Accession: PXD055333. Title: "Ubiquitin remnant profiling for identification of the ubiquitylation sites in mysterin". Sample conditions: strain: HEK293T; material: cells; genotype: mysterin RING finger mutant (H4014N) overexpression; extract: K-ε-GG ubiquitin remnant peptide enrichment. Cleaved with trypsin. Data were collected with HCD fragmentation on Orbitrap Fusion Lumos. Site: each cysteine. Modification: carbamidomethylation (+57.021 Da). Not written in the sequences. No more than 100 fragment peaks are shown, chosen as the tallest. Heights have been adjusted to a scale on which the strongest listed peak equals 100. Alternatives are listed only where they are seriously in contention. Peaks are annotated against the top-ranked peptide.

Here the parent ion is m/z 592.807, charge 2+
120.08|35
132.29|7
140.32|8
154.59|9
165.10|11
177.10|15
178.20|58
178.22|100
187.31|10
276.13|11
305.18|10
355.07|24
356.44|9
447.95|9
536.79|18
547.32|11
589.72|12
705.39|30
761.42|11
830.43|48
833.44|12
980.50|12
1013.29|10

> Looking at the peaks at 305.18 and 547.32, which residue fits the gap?
Subtraction gives 242.14, which matches the residue mass of lysine (K) with a diglycine remnant of ubiquitin (242.14).

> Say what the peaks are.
{"305.18": "y3", "547.32": "y4", "705.39": "y6", "833.44": "y7", "980.50": "y8", "177.10": "a2", "120.08": "F immonium"}

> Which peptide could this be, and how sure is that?
GFFQSAK(gg)ASK
Estimated confidence: 0.98
Not ruled out: nothing close

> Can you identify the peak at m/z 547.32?
The annotation at m/z 547.32 is y4, which stands for the last 4 residues (KASK), charge 1+.

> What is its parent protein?
Mediator of RNA polymerase II transcription subunit 20 (MED20, Q9H944), residues 100 to 109.